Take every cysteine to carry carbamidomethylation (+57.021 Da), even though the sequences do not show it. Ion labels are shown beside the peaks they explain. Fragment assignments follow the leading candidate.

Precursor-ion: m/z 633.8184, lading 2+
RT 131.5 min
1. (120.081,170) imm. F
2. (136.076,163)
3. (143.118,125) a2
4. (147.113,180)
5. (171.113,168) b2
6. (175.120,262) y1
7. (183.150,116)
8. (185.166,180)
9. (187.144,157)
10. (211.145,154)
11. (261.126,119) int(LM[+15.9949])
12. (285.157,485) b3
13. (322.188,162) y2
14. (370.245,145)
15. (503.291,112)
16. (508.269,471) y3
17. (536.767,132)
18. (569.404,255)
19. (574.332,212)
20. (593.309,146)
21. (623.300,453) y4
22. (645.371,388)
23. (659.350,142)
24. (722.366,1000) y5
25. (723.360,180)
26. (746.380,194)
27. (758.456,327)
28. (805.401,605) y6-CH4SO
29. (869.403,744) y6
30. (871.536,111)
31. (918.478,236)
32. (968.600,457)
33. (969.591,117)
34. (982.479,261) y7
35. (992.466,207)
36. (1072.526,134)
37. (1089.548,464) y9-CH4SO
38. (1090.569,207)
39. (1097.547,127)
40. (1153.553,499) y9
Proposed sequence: IGNLM[+15.9949]VDWFR (0.99)
PTMs: oxidation on M5
Chemical formula: C58H87N15O15S
Calculated monoisotopic mass: 1265.6227 Da
Explained intensity: 56%
Cleavages seen: 9 of 9
Protein: Ribosome production factor 2 homolog (Y54E10A.10, Q9N3F0)
Organism: Caenorhabditis elegans
Measured neutral mass: 1265.622 Da
Stretches of unproven order: none

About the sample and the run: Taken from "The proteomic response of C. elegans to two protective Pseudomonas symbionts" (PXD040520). Organism(s): Caenorhabditis elegans. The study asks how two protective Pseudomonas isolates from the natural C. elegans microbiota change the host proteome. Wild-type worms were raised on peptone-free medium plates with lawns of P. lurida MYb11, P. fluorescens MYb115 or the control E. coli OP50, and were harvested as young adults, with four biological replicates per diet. The sample: material: whole body; genotype: wild type; treatment: Pseudomonas lurida MYb11; time: 12 h post L4 (young adult); medium: peptone-free medium plates. Proteolytic enzyme: trypsin. The fragmentation method was HCD, and the measurements were made on Orbitrap Fusion Lumos.